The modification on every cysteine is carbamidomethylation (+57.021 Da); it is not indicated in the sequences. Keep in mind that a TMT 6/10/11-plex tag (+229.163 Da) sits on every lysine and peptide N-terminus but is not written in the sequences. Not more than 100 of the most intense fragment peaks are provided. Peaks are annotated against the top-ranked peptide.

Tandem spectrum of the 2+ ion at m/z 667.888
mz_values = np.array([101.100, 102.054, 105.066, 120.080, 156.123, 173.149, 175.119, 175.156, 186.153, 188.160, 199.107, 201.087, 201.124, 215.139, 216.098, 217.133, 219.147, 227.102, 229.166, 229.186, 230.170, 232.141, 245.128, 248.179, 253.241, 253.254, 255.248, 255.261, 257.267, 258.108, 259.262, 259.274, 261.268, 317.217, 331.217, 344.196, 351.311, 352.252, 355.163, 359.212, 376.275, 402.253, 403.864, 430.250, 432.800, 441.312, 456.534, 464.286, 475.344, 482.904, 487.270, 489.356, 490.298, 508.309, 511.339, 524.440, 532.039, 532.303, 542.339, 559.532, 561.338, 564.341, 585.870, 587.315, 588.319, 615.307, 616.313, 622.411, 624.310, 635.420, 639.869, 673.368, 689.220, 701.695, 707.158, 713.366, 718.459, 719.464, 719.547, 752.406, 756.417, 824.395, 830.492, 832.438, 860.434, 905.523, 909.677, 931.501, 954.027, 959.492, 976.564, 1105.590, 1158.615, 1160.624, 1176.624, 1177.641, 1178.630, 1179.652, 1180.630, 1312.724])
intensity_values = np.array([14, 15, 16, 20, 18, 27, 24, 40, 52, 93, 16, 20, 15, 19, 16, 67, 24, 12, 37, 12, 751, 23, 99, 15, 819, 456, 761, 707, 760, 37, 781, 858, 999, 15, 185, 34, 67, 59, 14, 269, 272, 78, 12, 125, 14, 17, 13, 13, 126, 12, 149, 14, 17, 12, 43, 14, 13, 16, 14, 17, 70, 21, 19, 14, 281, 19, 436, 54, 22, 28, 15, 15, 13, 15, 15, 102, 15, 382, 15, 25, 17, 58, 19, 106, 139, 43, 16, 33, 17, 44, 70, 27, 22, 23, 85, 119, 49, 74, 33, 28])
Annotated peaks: {"230.170": "cleaved tag", "616.313": "b4", "719.464": "y4", "588.319": "a4", "376.275": "y1", "359.212": "b1", "331.217": "a1", "487.270": "b3", "860.434": "b6", "475.344": "y2", "430.250": "b2", "832.438": "a6", "713.366": "b5", "402.253": "a2", "976.564": "y7", "622.411": "y3", "905.523": "y6", "258.108": "int(AGE)", "344.196": "int(PFV)", "120.080": "Imm-F", "830.492": "y5-H2O", "102.054": "Imm-E", "355.163": "int(AGEP)"}
ID: EAGEPFVK (99%)
Mods: only the fixed ones
Explained intensity: 31%
Bonds covered: 7 of 7
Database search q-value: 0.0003
Measured neutral mass: 1333.761 Da

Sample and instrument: The origin of the sample is Mytilus galloprovincialis. Sample details: material: oocytes; multiplexed conditions: seawater control, DMSO 1.5 M, ethylene glycol 1.5 M, each cryoprotectant with flash freezing or monitored slow freezing; fraction: 3. The protease here was trypsin. Which instrument? LTQ Orbitrap Elite.